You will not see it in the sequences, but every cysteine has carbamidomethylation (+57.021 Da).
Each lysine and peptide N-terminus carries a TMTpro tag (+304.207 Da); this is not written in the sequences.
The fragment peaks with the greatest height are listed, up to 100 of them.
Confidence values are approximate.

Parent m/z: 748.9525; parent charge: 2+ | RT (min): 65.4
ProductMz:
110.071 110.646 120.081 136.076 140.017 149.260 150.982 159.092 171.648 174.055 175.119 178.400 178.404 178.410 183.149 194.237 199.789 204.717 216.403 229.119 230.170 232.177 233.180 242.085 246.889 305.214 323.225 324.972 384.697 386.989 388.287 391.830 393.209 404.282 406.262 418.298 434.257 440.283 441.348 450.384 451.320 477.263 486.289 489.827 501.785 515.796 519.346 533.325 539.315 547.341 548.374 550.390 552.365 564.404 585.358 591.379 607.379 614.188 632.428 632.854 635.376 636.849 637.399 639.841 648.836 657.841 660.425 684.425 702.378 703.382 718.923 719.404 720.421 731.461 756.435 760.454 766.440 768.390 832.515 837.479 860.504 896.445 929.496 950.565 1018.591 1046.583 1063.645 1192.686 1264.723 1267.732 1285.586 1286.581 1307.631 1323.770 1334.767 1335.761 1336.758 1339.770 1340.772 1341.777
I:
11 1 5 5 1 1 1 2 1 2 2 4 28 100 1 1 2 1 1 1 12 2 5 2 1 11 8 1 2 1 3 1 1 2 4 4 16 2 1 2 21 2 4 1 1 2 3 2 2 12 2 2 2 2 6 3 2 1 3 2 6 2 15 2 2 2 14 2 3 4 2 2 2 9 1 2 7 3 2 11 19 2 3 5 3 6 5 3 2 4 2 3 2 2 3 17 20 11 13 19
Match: ELLAEWK [confident, 99%]
Formula: C58[13C]14H115N11[15N]4O18
Calculated mass: 1495.8896 Da
Precursor mass error: +0.6 ppm
Explained intensity: 30%
Bond coverage: 6 of 6
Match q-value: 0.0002
Protein: DNA polymerase iota (POLI, Q9UNA4)
Position in protein: 723-729
Taxon: Homo sapiens
Measured neutral mass: 1495.890 Da
Residues the ladder does not order: none
Peak assignments:
159.09,imm W
305.21,tag ion
406.26,a(1)
434.26,b(1)
451.32,y(1)
519.35,a(2)
547.34,b(2)
632.43,a(3)
637.40,y(2)
660.43,b(3)
731.46,b(4)
766.44,y(3)
832.52,a(5)
837.48,y(4)
860.50,b(5)
950.57,y(5)
1018.59,a(6)
1046.58,b(6)
1063.65,y(6)

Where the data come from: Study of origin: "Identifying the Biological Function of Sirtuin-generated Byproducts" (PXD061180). organism=Homo sapiens. Sample conditions: strain: HCT116; material: cell lysate; extract: soluble fraction after 48-58 °C heat gradient; multiplexed treatments: water control, O-acetyl-ADP-ribose, ADP-ribose, nicotinamide, NAD, AMP (1 mM each). The protein sample was treated with trypsin for digestion. Instrument used: Orbitrap Fusion Lumos. Fragmentation used: HCD.